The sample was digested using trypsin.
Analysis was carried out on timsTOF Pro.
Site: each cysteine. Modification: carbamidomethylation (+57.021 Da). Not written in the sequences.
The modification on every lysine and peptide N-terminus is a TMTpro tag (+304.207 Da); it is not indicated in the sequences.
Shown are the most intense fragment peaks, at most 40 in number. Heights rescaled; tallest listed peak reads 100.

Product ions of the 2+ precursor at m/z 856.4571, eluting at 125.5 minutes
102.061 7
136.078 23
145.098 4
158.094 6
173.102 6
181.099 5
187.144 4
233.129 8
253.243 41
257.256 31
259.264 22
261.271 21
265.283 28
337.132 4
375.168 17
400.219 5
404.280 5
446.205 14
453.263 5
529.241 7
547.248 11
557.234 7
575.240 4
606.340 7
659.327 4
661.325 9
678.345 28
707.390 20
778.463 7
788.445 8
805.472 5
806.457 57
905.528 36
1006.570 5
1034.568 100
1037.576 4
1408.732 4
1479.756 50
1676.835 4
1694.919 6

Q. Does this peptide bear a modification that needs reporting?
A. No, there is none to report.

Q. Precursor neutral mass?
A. The m/z less the proton mass (1.00728), all multiplied by 2, is 1710.900 Da.

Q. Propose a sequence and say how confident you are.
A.
- VSDTVVEPYNATL (prob. 0.99)

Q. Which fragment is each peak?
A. Y immonium at 136.078; int(PYN) at 375.168; y4-18 at 400.219; b1 at 404.280; int(PYNA) at 446.205; int(PYNAT) at 547.248; b3 at 606.340; y6-17 at 661.325; y6 at 678.345; b4 at 707.390; a5 at 778.463; b5-18 at 788.445; b5 at 806.457; b6 at 905.528; a7 at 1006.570; b7 at 1034.568; b10 at 1408.732; b11 at 1479.756

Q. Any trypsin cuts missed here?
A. No, none.

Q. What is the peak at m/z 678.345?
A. mz=678.345; ion=y6; description=the last 6 residues (PYNATL), charge 1+

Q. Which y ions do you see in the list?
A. y6.

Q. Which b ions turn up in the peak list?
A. b1, b3, b4, b5, b6, b7, b10 and b11.